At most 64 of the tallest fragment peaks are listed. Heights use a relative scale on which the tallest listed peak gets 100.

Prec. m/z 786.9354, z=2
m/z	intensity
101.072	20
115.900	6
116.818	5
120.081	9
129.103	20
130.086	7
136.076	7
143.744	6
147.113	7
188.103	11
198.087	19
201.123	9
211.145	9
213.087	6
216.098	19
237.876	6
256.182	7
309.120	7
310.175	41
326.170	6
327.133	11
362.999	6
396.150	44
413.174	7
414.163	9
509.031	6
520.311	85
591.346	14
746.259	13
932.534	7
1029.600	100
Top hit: QSQSLPDLLAPIYK 99%
Modified residues: none; Theoretical neutral mass: 1571.8559 Da; Source protein: Galactose-1-phosphate uridylyltransferase (galT, P39575); Precursor neutral mass: 1571.856 Da
Ion assignments:
a_1	101.072
y_1-18	129.103
y_1-17	130.086
imm Y	136.076
y_1	147.113
a_2	188.103
b_2-18	198.087
int SL	201.123
int LP	211.145
int PD	213.087
b_2	216.098
y_2	310.175
int LPD	326.170
b_3-17	327.133
b_4-18	413.174
b_4-17	414.163
y_4	520.311
y_5	591.346
y_8	932.534
y_9	1029.600

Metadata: This sample is of Bacillus subtilis subsp. subtilis str. 168 origin. Sample details: strain: 168. The protein sample was treated with trypsin for digestion. The spectra were recorded on Q Exactive.